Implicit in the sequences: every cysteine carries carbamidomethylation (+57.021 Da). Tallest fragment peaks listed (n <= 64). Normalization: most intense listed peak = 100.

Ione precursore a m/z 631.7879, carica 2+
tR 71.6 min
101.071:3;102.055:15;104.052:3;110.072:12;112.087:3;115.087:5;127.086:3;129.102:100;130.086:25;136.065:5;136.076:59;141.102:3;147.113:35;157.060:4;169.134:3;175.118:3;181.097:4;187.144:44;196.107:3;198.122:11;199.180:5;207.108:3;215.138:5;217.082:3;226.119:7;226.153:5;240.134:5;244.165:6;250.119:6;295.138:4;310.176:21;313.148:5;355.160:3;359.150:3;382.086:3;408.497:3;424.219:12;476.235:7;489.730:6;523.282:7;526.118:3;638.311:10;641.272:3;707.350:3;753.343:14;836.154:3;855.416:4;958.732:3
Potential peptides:
1. TLS(ph)KDDVNYK [95%]
PTMs: phosphorylation on S3
Elemental formula: C51H84N13O22P
Monoisotopic mass: 1261.5591 Da
Error: +1.7 ppm
Cleavages seen: 7 of 9
From protein: Phosphatidylserine synthase 1 (PTDSS1, P48651)
Location: 9-18
Neutral mass: 1261.561 Da
Residues whose order the peaks leave open: T1-L2, S3-K4
Marked peaks:
ion	m/z
y(1) +K	147.11
y(2) +Y	310.18
y(3) +N	424.22
y(4) +V	523.28
y(5) +D	638.31
y(6) +D	753.34
b(2) +TL	215.14
y(1)-H2O	129.10
y(1)-NH3	130.09
b(8)-H3PO4	855.42
a(2)	187.14
imm(Y)	136.08

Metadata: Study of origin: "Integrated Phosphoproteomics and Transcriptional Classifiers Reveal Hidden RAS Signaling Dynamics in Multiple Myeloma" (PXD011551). The sample is from Homo sapiens. The sample: health: multiple myeloma; strain: MM.1S; extract: phosphopeptide enrichment (Fe3+-IMAC). Proteolytic enzyme: trypsin. MS instrument: Q Exactive Plus | fragmentation: HCD.